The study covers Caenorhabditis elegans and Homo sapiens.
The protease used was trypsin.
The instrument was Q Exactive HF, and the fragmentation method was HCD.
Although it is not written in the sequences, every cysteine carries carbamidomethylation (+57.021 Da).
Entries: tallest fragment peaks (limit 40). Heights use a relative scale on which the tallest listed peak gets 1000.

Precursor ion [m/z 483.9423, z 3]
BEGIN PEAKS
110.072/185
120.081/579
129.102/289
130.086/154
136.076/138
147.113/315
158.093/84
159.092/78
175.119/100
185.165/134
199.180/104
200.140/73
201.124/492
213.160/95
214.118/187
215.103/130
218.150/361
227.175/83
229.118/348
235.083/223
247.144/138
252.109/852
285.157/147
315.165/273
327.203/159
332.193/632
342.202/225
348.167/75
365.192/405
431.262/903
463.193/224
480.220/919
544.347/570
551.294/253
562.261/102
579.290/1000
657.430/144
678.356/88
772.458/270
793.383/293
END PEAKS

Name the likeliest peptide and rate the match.
NHLDVVDLLVNAK
Chance of being right: 0.99

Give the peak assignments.
110.072 (imm(H)) | 129.102 (y1-H2O+) | 130.086 (y1-NH3+) | 147.113 (y1+) | 185.165 (int. LV-CO) | 199.180 (int. LL-CO) | 200.140 (y2-H2O+) | 201.124 (y2-NH3+) | 213.160 (int. LV) | 214.118 (int. VN) | 215.103 (int. DV) | 218.150 (y2+) | 227.175 (int. LL) | 229.118 (int. LD) | 235.083 (b2-NH3+) | 252.109 (b2+) | 285.157 (int. VNA) | 315.165 (y3-NH3+) | 327.203 (int. LVN) | 332.193 (y3+) | 342.202 (int. DLL) | 348.167 (b3-NH3+) | 365.192 (b3+) | 431.262 (y4+) | 463.193 (b4-NH3+) | 480.220 (b4+) | 544.347 (y5+) | 551.294 (b10-NH3++) | 562.261 (b5-NH3+) | 579.290 (b5+) | 657.430 (y6+) | 678.356 (b6+) | 772.458 (y7+) | 793.383 (b7+)

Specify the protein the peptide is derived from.
KAP NTPase domain-containing protein (kdin-1, A0A061AD72, Caenorhabditis elegans), residues 140 to 152.

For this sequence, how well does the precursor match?
+4.4 ppm, based on a calculated m/z of 483.9402.